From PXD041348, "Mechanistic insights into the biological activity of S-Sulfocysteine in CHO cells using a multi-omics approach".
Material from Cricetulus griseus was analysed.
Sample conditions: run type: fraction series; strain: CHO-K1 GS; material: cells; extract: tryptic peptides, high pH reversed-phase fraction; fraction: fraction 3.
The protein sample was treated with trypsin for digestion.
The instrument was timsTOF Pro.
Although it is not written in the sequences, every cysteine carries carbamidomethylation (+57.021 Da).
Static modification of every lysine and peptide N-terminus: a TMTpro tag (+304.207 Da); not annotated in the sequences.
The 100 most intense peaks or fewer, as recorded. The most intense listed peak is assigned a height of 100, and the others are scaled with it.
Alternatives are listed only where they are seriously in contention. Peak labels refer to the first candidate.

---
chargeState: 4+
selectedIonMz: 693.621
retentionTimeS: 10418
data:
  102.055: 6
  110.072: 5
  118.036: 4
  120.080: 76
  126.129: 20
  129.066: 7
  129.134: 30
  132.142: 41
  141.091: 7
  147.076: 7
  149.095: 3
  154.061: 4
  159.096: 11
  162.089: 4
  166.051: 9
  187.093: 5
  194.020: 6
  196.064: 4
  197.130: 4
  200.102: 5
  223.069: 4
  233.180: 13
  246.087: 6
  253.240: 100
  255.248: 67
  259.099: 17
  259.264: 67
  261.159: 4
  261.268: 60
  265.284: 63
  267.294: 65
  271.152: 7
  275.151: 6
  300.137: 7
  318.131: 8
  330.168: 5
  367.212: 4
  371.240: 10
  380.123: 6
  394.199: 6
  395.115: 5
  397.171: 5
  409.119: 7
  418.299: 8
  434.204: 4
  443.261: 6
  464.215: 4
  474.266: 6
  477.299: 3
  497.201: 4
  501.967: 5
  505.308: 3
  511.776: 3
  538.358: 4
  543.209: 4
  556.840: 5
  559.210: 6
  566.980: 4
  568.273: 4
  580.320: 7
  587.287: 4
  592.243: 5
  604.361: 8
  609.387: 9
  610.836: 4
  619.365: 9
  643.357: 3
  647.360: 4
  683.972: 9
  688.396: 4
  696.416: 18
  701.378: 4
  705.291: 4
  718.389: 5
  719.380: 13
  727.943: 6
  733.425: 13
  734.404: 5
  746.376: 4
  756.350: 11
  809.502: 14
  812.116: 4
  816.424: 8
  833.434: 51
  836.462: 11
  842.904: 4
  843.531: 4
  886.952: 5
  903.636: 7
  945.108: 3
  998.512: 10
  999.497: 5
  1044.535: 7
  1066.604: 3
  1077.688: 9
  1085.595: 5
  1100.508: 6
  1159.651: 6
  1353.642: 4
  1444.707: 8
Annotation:
ion	m/z
y2	538.358
y3	609.387
y4	696.416
y5	809.502
b1	418.299
b3	604.361
b4	719.380
b5	833.434
b8	1159.651
y7-H2O	1066.604
b4-H2O	701.378
imm(E)	102.055
imm(F)	120.080
tag reporter	126.129
tag reporter	129.134
tag reporter	132.142
Proposed sequence: LGEDNINVVEGNEQFISASK, probability 0.90
Modifications: only the fixed ones
Chemical formula: C108[13C]14H197N27[15N]4O41
Theoretical neutral mass: 2770.4634 Da
Explained intensity: 26%
Cleavages seen: 9 of 19
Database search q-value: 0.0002
From protein: Serine protease 1 (PRSS1, P00760)
Protein's organism: Bos taurus